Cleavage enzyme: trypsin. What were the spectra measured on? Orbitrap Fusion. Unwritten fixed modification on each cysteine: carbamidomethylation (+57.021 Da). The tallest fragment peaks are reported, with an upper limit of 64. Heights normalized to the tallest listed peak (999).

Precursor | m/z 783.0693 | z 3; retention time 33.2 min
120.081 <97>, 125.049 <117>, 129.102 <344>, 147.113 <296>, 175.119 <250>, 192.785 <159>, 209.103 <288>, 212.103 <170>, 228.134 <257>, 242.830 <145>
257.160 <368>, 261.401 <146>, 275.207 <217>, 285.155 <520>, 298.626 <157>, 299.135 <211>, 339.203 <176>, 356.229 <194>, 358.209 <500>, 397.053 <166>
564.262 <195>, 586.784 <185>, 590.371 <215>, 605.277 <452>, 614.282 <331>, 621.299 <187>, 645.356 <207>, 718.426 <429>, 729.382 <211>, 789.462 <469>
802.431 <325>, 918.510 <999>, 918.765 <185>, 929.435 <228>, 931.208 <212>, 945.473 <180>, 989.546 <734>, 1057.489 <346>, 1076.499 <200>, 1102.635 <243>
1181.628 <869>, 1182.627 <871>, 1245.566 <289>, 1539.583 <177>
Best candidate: ESAVRQEEAGSTLAEAQAMLKK - high
Chemical formula: C97H167N29O36S
Backbone bonds with an ion: 10 of 21
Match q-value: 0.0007
Neutral mass: 2346.186 Da
Ion assignments:
y1 +K 147.113
y2 +K 275.207
y5 +AML 590.371
y6 +Q 718.426
y7 +A 789.462
y8 +E 918.510
y9 +A 989.546
y10 +L 1102.635
b8 929.435
b10 +AG 1057.489
b12 +ST 1245.566
y1-H2O 129.102
b12-H2O²⁺ 614.282